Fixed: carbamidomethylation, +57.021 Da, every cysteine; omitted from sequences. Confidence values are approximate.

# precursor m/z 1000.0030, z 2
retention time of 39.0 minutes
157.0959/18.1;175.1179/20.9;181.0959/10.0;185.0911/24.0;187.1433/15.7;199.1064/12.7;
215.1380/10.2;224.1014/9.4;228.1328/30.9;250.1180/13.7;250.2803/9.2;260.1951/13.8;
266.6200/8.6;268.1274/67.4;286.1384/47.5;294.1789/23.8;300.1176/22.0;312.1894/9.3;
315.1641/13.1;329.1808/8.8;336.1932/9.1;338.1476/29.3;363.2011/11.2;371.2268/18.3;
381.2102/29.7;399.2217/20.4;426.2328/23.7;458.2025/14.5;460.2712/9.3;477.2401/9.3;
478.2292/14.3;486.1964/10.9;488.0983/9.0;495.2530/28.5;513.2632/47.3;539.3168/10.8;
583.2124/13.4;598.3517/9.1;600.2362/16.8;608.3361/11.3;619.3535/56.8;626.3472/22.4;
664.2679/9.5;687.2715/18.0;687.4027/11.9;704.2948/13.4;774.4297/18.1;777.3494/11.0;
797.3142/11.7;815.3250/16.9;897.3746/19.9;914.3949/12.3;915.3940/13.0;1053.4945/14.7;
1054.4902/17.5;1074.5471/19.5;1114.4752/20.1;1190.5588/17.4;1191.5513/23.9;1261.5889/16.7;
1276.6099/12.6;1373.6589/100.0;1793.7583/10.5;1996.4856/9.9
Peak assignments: 157.0959: a2, 181.0959: int(PT-H2O), 185.0911: b2, 187.1433: int(TI-CO), 199.1064: int(PT), 215.1380: int(TI), 228.1328: int(IN), 260.1951: y2, 268.1274: b3-H2O, 286.1384: b3, 294.1789: int(PTI-H2O), 300.1176: int(PSD), 312.1894: int(PTI), 315.1641: int(SQV), 329.1808: int(TIN), 371.2268: y3-H2O, 381.2102: b4-H2O, 399.2217: b4, 426.2328: int(PTIN), 460.2712: y4, 486.1964: int(PSDW), 495.2530: b5-H2O, 513.2632: b5, 539.3168: int(PTINI), 598.3517: a6, 600.2362: int(PSDWN), 608.3361: b6-H2O, 626.3472: b6, 687.2715: int(PSDWNS), 687.4027: y6, 774.4297: y7, 1074.5471: y9, 1276.6099: y11, 1373.6589: y12
Putative IDs:
1. SPTINIPSDWNSQVAELK - 0.99
PTMs: none
Molecular formula: C88H139N23O30
Calculated mass: 1998.0058 Da
Explained intensity: 62%
Cleavages seen: 11 of 17
From protein: Beta-glucuronidase (Fjoh_4198, A5FC62)
Measured neutral mass: 1997.991 Da
Residues the ladder does not order: S1-P2, S8-D9, W10-N11, Q13-V14, A15-E16, L17-K18

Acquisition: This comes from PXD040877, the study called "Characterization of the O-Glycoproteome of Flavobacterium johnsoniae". Origin (species): Flavobacterium johnsoniae UW101. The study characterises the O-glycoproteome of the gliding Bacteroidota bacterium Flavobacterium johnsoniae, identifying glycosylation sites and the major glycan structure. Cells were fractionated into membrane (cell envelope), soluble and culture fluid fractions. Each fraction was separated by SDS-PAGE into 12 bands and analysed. Recorded for this sample: strain: UW101; material: soluble fraction; extract: SDS-PAGE gel bands, trypsin digest. Cleavage enzyme: trypsin. Instrument | Orbitrap Fusion Lumos.